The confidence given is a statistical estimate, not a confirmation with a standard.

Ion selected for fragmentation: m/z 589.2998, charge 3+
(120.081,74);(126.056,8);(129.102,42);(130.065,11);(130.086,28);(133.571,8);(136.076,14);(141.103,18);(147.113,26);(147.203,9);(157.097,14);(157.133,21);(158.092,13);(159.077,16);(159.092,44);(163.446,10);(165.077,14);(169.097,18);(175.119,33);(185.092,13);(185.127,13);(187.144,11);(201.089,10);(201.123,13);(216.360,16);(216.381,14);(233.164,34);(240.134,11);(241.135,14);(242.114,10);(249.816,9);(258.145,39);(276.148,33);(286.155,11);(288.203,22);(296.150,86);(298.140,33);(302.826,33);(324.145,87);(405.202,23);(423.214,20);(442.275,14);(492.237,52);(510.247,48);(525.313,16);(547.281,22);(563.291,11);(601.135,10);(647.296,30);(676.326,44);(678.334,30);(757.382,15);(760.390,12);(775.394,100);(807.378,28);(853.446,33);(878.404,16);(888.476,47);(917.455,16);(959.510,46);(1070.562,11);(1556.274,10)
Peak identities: y1 +K = 147.113 | y4 +RDE = 547.281 | y5 +E = 676.326 | y6 +V = 775.394 | y7 +I = 888.476 | y8 +A = 959.510 | b2 +HW = 324.145 | b3 +V = 423.214 | b4 +S = 510.247 | b6 +PA = 678.334 | b7 +E = 807.378 | y1-H2O = 129.102 | y1-NH3 = 130.086 | y2-H2O = 258.145 | y6-H2O = 757.382 | b3-H2O = 405.202 | b4-H2O = 492.237 | a2 = 296.150 | int(PA-CO) = 141.103 | int(SP-CO) = 157.097 | int(AI-CO) = 157.133 | int(PA) = 169.097 | int(SP) = 185.092 | int(AI) = 185.127 | int(AE) = 201.089 | int(WV) = 286.155 | int(PAE) = 298.140 | immonium W = 159.092
Assignment: HWVSPAEAIVERDEK, probability 99%
Mods: none
Precursor error: -1.1 ppm
Share of listed intensity explained: 62%
Protein: Leucine--tRNA ligase (leuS, B4EV14)
Species: Proteus mirabilis

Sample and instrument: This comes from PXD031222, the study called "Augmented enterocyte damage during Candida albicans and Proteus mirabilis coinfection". Species listed for the study: Candida albicans and Proteus mirabilis HI4320. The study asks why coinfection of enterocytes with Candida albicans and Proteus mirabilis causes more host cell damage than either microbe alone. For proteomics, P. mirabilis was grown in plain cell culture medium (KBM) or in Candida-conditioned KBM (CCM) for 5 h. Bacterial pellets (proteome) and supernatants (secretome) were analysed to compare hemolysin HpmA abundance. Recorded for this sample: strain: HI4320; medium: KBM cell culture medium; treatment: none (unconditioned medium); time: 5 h. Peptides were produced with trypsin as the protease. The mass spectrometer was Q Exactive HF.